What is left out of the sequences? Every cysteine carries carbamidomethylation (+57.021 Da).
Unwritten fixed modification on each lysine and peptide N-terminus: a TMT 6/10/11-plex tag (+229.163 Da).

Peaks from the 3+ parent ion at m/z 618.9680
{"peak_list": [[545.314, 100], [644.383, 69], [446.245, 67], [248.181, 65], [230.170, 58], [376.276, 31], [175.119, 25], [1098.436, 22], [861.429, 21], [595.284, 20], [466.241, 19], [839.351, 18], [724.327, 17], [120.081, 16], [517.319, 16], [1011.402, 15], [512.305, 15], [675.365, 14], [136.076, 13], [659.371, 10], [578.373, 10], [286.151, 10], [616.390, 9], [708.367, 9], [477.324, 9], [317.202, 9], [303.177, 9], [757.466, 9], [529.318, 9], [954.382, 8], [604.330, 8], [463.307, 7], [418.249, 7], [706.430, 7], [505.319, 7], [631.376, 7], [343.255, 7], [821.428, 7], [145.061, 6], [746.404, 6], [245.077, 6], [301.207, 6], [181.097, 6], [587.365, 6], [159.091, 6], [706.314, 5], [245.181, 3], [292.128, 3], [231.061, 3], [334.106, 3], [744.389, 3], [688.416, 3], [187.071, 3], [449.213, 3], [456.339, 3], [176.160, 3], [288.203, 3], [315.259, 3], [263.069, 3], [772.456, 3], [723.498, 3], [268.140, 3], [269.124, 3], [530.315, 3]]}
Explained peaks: y1 (175.119), y2 (303.177), y3 (466.241), y4 (595.284), y5 (724.327), y6 (839.351), y7 (954.382), y8 (1011.402), y9 (1098.436), b1 (317.202), b2 (446.245), b3 (545.314), b4 (644.383), b5 (757.466), y2-NH3 (286.151), y3-NH3 (449.213), y5-H2O (706.314), a2 (418.249), a3 (517.319), a4 (616.390), internal-SG (145.061), internal-DD (231.061), internal-DE (245.077), internal-YQ (292.128), immonium Y (136.076), intact tag (230.170)
Call: SEVVLSGDDEEYQR
Est. probability: 99%
Modifications: only the fixed ones
Calculated monoisotopic mass: 1853.8846 Da
Error: -1.3 ppm
Matched intensity: 62%
Bonds covered: 13 of 13
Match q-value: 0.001
Source protein: Neuroblast differentiation-associated protein AHNAK (AHNAK, Q09666)
Protein positions: 110-123
Measured neutral mass: 1853.882 Da
Cleavage: one end was not made by the enzyme

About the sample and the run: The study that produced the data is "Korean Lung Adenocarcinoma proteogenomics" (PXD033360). The sample material stems from Homo sapiens. Sample details: material: lung tissue; clinical group: never-smoker lung adenocarcinoma without EGFR or ALK alteration; extract: tryptic peptides, high-pH reversed-phase fraction, global proteome; fraction: 2. Cleaved with trypsin. Run on Q Exactive, fragmented with HCD.